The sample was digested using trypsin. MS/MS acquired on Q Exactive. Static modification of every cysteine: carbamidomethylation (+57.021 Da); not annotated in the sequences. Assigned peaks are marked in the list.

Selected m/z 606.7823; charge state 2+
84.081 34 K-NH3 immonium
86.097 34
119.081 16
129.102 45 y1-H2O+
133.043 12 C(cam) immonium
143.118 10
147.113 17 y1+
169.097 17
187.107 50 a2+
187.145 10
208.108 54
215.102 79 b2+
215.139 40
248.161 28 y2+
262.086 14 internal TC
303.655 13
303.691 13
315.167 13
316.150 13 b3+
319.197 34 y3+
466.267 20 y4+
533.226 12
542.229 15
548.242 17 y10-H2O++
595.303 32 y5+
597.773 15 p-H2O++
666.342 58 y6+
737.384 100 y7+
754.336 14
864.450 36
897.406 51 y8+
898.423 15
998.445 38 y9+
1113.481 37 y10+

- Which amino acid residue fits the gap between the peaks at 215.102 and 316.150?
  A gap of 101.048 fits threonine (T), residue mass 101.048.

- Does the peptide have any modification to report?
  The answer is no.

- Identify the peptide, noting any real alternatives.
  VDTCAAEFATK, 99%

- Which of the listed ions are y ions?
  y1, y2, y3, y4, y5, y6, y7, y8, y9 and y10.

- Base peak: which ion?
  m/z 737.384 is identified as y7+, representing the last 7 residues (AAEFATK), charge 1+.

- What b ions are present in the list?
  b2 and b3.

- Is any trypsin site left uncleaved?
  Zero.